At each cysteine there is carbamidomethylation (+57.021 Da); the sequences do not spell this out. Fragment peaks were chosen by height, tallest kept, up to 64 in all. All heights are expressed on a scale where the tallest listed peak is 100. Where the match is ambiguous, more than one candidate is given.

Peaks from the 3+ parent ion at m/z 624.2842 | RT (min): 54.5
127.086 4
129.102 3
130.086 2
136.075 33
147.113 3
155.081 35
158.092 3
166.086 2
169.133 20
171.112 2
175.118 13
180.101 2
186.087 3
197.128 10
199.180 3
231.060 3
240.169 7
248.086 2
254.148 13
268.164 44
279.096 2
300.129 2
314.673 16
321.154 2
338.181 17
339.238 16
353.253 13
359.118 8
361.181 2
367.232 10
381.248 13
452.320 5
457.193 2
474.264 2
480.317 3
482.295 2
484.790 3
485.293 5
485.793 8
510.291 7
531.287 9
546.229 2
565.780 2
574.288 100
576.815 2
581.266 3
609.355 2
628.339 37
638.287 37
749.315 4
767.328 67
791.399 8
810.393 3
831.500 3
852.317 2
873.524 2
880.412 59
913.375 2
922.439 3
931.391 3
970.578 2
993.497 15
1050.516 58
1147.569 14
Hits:
1) ANNVM(ox)SGGTTMYPGIADR 99%
PTMs: oxidation on M5
Cleavages seen: 10 of 17
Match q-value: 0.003
Source protein: Actin, alpha skeletal muscle (Acta1, P68134)
Neutral mass: 1869.831 Da
Termini: one end was not made by the enzyme
Stretches of unproven order: A1-N2, V4-M5, S6-T10, A16-D17
Fragment matches:
* 136.08 = immonium Y
* 158.09 = a(2)
* 175.12 = y(1)
* 186.09 = b(2)
* 300.13 = b(3)
* 314.67 = y(6) 2+
* 361.18 = y(3)
* 474.26 = y(4)
* 531.29 = y(5)
* 546.23 = b(5)
* 628.34 = y(6)
* 791.40 = y(7)
* 922.44 = y(8)
* 931.39 = b(10)-H2O

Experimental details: Biological source: Mus musculus. The study examines how pancreatic cancer-induced cachexia changes the active kinome of skeletal muscle. Mice received orthotopic pancreatic cancer cells or a sham surgery. Quadriceps muscle was collected when tumour-bearing mice showed cachexia and was profiled by kinase inhibitor bead enrichment and LC-MS/MS. For digestion, trypsin was used. The mass spectrometer used was Q Exactive HF, with HCD as the fragmentation method.